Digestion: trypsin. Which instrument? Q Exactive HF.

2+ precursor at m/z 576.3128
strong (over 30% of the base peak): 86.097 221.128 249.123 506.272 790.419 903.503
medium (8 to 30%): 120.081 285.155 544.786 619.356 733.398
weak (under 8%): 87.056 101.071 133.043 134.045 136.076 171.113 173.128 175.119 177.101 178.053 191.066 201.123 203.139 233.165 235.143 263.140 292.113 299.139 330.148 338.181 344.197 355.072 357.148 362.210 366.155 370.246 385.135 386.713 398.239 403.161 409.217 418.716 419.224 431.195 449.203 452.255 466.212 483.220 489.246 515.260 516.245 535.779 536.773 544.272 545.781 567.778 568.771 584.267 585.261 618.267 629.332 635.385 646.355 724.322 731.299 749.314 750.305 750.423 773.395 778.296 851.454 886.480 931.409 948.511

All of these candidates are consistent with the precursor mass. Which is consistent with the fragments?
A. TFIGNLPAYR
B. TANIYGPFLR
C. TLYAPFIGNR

Result: A, TFIGNLPAYR. The number of matched b and y ions is 13 for A, 1 for B and 1 for C.

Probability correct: 0.99
Explained peaks:
* 86.097 = Imm-L/I
* 87.056 = Imm-N
* 120.081 = Imm-F
* 136.076 = Imm-Y
* 171.113 = internal IG
* 175.119 = y1
* 221.128 = a2
* 249.123 = b2
* 285.155 = internal IGN
* 338.181 = y2
* 344.197 = b3-H2O
* 362.210 = b3
* 398.239 = internal IGNL
* 409.217 = y3
* 419.224 = b4
* 452.255 = y8 2+
* 489.246 = y4-NH3
* 506.272 = y4
* 515.260 = b5-H2O
* 516.245 = b5-NH3
* 619.356 = y5
* 629.332 = b6-NH3
* 646.355 = b6
* 733.398 = y6
* 773.395 = y7-NH3
* 790.419 = y7
* 886.480 = y8-NH3
* 903.503 = y8